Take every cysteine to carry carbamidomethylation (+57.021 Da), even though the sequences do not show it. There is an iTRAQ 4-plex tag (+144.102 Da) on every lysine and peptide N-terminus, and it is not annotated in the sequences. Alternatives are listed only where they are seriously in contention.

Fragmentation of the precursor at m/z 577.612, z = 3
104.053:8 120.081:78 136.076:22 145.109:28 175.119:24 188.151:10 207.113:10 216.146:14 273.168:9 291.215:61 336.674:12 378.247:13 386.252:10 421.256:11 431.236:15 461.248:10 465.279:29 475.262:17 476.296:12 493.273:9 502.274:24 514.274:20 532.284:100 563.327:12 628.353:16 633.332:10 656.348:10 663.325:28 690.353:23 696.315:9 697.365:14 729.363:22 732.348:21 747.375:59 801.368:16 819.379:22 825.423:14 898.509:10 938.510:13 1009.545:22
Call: QTSAMSSFGGTGGGSVR - 0.98
Monoisotopic mass: 1729.8175 Da
Intensity explained: 57%
Bonds covered: 9 of 16
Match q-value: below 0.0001
Source protein: Keratin, type I cytoskeletal 19 (Krt19, P19001)
Measured neutral mass: 1729.814 Da
Stretches of unproven order: T2-S3, S6-F8, T11-G12, G13-V16
Fragment assignments:
m/z 532.284: b4
m/z 120.081: immonium F
m/z 747.375: y9
m/z 145.109: tag ion
m/z 663.325: b5
m/z 175.119: y1
m/z 690.353: y8
m/z 819.379: b7-H2O
m/z 729.363: y9-H2O
m/z 732.348: b6-H2O
m/z 514.274: b4-H2O
m/z 475.262: y5
m/z 336.674: y8-H2O²⁺
m/z 461.248: b3
m/z 633.332: y7
m/z 273.168: b1
m/z 104.053: immonium M

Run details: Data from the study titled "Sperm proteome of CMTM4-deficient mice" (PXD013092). Taxon: Mus musculus. Recorded for this sample: material: sperm; itraq mix: Cmtm4 knockout and wild type. Cleavage enzyme: trypsin. Data acquired on Q Exactive.